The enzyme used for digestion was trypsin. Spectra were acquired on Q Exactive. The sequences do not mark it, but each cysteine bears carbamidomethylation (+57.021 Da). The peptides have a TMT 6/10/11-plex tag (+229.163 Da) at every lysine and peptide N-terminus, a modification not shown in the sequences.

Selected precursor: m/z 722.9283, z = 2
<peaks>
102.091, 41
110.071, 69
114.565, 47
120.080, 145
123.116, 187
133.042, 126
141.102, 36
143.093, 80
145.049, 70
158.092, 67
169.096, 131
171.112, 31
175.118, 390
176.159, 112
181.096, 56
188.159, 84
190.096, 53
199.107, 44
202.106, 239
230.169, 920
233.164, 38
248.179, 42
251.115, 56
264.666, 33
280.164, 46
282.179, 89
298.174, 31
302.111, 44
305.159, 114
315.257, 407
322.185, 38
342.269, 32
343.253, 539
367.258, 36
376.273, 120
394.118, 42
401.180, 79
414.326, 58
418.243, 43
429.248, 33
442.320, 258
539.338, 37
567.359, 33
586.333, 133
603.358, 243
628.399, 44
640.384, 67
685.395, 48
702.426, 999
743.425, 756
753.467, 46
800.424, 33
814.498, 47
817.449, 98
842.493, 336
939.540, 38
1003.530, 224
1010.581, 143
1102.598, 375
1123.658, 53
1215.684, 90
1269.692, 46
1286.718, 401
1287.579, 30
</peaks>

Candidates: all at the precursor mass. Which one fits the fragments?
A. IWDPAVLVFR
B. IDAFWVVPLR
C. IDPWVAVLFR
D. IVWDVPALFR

IVWDVPALFR, labeled D. b and y ions that find a matching peak: 5 for A, 3 for B, 6 for C and 15 for D.

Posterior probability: 99%
Assigned peaks: 120.08 is immonium F | 141.10 is int(PA-CO) | 158.09 is y1-NH3 | 169.10 is int(PA) | 175.12 is y1 | 230.17 is cleaved tag | 282.18 is int(PAL) | 302.11 is int(WD) | 305.16 is y2-NH3 | 315.26 is a1 | 322.19 is y2 | 343.25 is b1 | 401.18 is int(VWD) | 414.33 is a2 | 418.24 is y3-NH3 | 429.25 is int(PALF) | 442.32 is b2 | 586.33 is y5-NH3 | 603.36 is y5 | 628.40 is b3 | 685.40 is y6-NH3 | 702.43 is y6 | 743.43 is b4 | 800.42 is y7-NH3 | 814.50 is a5 | 817.45 is y7 | 842.49 is b5 | 939.54 is b6 | 1003.53 is y8 | 1010.58 is b7 | 1102.60 is y9 | 1123.66 is b8